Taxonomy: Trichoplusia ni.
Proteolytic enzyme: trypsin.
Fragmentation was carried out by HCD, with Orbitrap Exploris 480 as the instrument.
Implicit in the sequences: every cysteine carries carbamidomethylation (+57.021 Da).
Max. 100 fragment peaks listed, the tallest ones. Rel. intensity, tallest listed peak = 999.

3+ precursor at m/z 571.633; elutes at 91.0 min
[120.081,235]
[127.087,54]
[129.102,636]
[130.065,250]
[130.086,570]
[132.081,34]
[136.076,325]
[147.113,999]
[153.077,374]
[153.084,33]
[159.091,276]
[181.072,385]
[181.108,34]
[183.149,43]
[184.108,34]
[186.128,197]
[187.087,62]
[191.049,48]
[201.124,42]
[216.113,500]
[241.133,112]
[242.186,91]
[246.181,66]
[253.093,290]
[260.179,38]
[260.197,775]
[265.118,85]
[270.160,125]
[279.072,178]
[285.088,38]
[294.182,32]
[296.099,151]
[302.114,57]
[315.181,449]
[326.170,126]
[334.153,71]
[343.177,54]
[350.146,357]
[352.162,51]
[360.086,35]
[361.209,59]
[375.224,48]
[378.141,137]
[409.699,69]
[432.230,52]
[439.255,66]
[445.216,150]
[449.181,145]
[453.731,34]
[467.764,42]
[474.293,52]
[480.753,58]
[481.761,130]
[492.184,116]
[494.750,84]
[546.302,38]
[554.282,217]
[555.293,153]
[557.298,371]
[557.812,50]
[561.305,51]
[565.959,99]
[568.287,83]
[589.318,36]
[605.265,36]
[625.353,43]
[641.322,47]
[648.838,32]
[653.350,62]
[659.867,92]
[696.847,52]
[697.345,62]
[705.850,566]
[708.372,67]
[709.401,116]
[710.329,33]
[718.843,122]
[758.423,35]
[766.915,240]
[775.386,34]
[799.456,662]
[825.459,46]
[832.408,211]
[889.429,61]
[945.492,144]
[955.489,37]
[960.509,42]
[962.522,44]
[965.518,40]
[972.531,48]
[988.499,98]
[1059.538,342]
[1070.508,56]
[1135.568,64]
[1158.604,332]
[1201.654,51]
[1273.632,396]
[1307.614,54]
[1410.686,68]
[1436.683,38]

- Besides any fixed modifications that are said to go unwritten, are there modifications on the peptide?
  Yes, the peptide has carbamylation on the N-terminus.

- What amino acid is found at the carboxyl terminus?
  Lysine, symbol K.

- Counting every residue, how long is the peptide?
  It has 14 residues.

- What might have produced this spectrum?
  {"(carb)-HDVNLGRAVFWDIK": 0.85}

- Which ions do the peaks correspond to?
  y1+ (147.113), y2+ (260.197), y3+ (375.224), y4+ (561.305), y5+ (708.372), y9++ (546.302), y11++ (659.867), y12++ (709.401), y13++ (766.915), b1+ (181.072), b2+ (296.099), b8++ (453.731), y1-H2O+ (129.102), y1-NH3+ (130.086), y2-H2O+ (242.186), b4-NH3+ (492.184), b5-NH3+ (605.265), b7-NH3++ (409.699), b8-NH3+ (889.429), b8-NH3++ (445.216), b9-NH3+ (988.499), b9-NH3++ (494.750), b10-NH3+ (1135.568), b10-NH3++ (568.287), b12-NH3+ (1436.683), b12-NH3++ (718.843), b13-NH3++ (775.386), a1+ (153.077), precursor-NH3+++ (565.959), internal-FWD (449.181), immonium F (120.081), immonium W (159.091)

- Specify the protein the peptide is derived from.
  Pre-mRNA-processing-splicing factor 8 (LOC113502029, A0A7E5WFK0), residues 1172 to 1185.